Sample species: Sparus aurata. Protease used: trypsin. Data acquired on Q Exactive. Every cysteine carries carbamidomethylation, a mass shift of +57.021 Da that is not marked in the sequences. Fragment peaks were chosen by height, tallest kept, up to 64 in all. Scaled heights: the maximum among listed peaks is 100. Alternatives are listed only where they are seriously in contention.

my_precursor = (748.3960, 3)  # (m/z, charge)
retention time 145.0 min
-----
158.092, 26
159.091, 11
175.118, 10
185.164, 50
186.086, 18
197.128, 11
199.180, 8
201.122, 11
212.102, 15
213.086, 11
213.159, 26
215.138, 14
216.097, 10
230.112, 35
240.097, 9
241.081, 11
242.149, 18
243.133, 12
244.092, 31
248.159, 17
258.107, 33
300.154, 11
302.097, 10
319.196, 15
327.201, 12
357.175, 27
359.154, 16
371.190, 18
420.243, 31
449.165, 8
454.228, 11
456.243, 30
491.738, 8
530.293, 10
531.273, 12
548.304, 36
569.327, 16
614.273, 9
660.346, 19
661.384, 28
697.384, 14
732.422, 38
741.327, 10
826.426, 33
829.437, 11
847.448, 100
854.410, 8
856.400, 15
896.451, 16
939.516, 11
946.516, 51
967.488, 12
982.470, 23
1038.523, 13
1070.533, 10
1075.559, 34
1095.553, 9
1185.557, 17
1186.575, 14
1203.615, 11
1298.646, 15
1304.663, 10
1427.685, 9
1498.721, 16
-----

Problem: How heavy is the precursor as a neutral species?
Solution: Applying (m/z − 1.00728) × 3 yields 2242.166 Da.

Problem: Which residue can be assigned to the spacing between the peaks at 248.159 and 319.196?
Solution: The separation is 71.037, consistent with alanine (A) at residue mass 71.037.

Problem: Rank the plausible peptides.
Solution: LVNEIQELTQEVDAIQTATK
Estimated confidence: near certain

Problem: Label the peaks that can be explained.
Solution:
y2: 248.159
y3: 319.196
y4: 420.243
y5: 548.304
y6: 661.384
y7: 732.422
y8: 847.448
y9: 946.516
y10: 1075.559
y11: 1203.615
y12: 1304.663
b2: 213.159
b3: 327.201
b4: 456.243
b5: 569.327
b6: 697.384
b7: 826.426
b8: 939.516
y5-H2O: 530.293
y5-NH3: 531.273
y8-H2O: 829.437
a2: 185.164
internal LT-H2O: 197.128
internal TQ-H2O: 212.102
internal LT: 215.138
internal NE-CO: 216.097
internal TQ: 230.112
internal QE-H2O: 240.097
internal IQ: 242.149
internal EI: 243.133
internal NE: 244.092
internal QE: 258.107
internal DAI: 300.154
internal NEI: 357.175
internal TQE: 359.154
internal EIQ: 371.190